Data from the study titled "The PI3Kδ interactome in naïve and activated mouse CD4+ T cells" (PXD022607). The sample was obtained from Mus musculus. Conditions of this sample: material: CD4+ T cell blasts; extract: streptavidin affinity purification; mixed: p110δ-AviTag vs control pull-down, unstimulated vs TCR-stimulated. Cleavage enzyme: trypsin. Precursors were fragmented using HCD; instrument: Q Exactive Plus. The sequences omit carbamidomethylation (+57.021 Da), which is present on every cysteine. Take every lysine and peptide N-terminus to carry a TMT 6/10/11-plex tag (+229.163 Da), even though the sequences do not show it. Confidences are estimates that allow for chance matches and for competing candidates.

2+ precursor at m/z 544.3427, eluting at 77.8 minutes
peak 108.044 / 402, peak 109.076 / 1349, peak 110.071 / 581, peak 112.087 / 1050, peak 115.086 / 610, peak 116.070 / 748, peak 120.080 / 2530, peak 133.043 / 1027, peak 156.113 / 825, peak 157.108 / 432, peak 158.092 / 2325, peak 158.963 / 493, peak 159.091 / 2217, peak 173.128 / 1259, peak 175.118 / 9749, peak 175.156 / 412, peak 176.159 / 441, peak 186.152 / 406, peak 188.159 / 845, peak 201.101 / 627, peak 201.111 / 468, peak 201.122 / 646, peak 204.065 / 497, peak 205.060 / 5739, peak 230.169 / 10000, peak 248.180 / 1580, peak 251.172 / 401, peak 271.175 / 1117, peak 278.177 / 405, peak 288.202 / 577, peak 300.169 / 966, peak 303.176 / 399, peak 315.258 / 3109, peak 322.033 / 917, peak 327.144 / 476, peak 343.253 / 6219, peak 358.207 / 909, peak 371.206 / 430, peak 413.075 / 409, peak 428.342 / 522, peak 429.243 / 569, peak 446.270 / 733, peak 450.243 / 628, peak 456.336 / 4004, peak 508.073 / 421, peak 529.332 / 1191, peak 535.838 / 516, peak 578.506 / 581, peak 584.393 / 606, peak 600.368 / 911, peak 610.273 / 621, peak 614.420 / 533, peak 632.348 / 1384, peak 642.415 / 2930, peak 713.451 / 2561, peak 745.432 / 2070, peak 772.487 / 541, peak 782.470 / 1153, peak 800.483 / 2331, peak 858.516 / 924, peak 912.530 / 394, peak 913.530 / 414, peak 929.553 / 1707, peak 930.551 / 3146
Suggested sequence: LLWASLR, probability 99%
Modified residues: only the fixed ones
Chemical formula: C49[13C]4H87N12[15N]O11
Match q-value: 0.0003
Protein: Bromodomain PHD finger transcription factor (Bptf, A2A654)
Species: Mus musculus
Measured neutral mass: 1086.671 Da
Order taken from the database: none
Fragment ions: 175.118 is y1, 288.202 is y2, 446.270 is y4, 632.348 is y5, 745.432 is y6, 343.253 is b1, 456.336 is b2, 642.415 is b3, 713.451 is b4, 800.483 is b5, 157.108 is y1-H2O, 158.092 is y1-NH3, 271.175 is y2-NH3, 358.207 is y3-NH3, 429.243 is y4-NH3, 782.470 is b5-H2O, 315.258 is a1, 428.342 is a2, 614.420 is a3, 772.487 is a5, 173.128 is SL-CO internal, 201.122 is SL internal, 300.169 is LW internal, 371.206 is LWA internal, 112.087 is imm R-NH3, 159.091 is imm W, 230.169 is tag ion